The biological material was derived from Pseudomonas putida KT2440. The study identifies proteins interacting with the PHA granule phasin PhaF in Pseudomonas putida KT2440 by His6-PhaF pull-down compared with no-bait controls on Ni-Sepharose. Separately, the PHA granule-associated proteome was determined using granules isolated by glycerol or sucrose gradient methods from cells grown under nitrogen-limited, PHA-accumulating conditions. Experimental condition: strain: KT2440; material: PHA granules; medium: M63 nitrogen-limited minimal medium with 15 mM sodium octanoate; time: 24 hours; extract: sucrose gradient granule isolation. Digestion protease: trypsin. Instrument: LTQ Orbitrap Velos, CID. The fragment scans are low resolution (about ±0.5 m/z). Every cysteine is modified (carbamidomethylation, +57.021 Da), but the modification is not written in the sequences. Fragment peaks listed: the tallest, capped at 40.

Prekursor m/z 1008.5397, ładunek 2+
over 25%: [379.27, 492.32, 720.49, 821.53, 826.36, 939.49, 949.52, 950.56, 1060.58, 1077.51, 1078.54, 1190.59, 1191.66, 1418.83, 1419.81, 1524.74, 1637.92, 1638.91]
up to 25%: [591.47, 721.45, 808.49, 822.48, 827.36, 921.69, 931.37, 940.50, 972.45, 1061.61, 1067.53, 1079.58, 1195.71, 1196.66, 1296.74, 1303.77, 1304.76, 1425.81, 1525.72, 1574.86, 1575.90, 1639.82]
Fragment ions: 379.27 (y3), 492.32 (y4), 591.47 (y5), 720.49 (y6), 821.53 (y7), 949.52 (y8), 1077.51 (y9), 1190.59 (y10), 1303.77 (y11), 1418.83 (y12), 1574.86 (y14), 826.36 (b9), 939.49 (b10), 1067.53 (b11), 1195.71 (b12), 1296.74 (b13), 1425.81 (b14), 1524.74 (b15), 1637.92 (b16), 1060.58 (y9-NH3), 808.49 (b9-H2O), 721.45 (y6 iso1), 822.48 (y7 iso1), 940.50 (b10 iso1), 950.56 (y8 iso1), 1061.61 (y9-NH3 iso1), 1078.54 (y9 iso1), 1191.66 (y10 iso1), 1196.66 (b12 iso1), 1304.76 (y11 iso1), 1419.81 (y12 iso1), 1525.72 (b15 iso1), 1638.91 (b16 iso1)
Best match: AADALGVDLIQQTEVIGFR (0.99)
Formula: C89H146N24O29; Theoretical neutral mass: 2015.0688 Da; Mass error: -1.9 ppm; Bonds covered: 11 of 18; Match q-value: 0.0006; Protein match: Sarcosine oxidase subunit beta (soxB, Q88R11); Position in protein: 194-212; Organism: Pseudomonas putida; Precursor neutral mass: 2015.065 Da; Order not shown by the fragments: A1-L5, G6-V7, G17-R19